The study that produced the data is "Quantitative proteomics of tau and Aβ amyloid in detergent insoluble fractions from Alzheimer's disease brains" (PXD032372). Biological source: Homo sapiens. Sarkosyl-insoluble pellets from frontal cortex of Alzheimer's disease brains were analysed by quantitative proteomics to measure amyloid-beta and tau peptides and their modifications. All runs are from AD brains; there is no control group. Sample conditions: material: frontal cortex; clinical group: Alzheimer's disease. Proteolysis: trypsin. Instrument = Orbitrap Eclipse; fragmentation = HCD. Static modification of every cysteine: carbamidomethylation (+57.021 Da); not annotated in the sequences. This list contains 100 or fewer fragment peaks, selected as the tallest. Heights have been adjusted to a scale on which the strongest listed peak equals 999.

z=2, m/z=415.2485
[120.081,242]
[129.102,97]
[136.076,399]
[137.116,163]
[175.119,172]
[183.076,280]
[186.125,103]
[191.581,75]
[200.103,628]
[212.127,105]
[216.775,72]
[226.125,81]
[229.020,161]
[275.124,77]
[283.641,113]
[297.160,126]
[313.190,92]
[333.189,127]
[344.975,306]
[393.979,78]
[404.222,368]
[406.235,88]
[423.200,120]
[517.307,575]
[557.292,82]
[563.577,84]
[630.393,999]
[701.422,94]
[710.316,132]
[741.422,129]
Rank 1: AQLLAASR
Certainty: 90%
Close rivals: -
Elemental formula: C35H64N12O11; Calculated monoisotopic mass: 828.4818 Da; Explained intensity: 55%; Backbone bonds with an ion: 5 of 7; Observed mass: 828.482 Da; Stretches of unproven order: A1-Q2, A6-S7
Marked peaks:
* 175.12 = y1
* 333.19 = y3
* 404.22 = y4
* 517.31 = y5
* 630.39 = y6
* 200.10 = b2
* 313.19 = b3
* 741.42 = y7-NH3
* 183.08 = b2-NH3